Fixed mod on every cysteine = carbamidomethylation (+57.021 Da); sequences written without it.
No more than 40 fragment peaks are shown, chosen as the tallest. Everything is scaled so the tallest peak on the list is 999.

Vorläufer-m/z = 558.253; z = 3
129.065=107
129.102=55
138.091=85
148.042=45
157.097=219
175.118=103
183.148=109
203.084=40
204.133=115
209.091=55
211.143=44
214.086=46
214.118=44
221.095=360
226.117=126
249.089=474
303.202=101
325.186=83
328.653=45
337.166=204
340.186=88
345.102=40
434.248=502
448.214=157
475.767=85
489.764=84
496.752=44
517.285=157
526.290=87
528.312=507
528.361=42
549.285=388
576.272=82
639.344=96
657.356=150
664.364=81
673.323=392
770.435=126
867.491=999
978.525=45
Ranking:
1) VNDNDLNTNPQGTDR: 90%
Elemental formula: C65H105N23O29
Monoisotopic mass: 1671.7449 Da
Backbone bonds with an ion: 5 of 14
Source protein: Uncharacterized protein (NVIE_016740, A0A060HS03)
Position in protein: 853-867
Species: Nitrososphaera viennensis
Termini: one end was not made by the enzyme
Peak identities:
| m/z | ion |
|---|---|
| 175.118 | y1 |
| 214.118 | b2 |
| 328.653 | y6-NH3++ |
| 337.166 | y6++ |
| 448.214 | y4 |
| 576.272 | y5 |
| 673.323 | y6 |

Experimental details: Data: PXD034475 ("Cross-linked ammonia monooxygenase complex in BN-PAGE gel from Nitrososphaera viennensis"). The origin of the sample is Nitrososphaera viennensis EN76. Proteolysis was carried out with trypsin. Peptides were fragmented with HCD and the spectra were recorded on Q Exactive HF.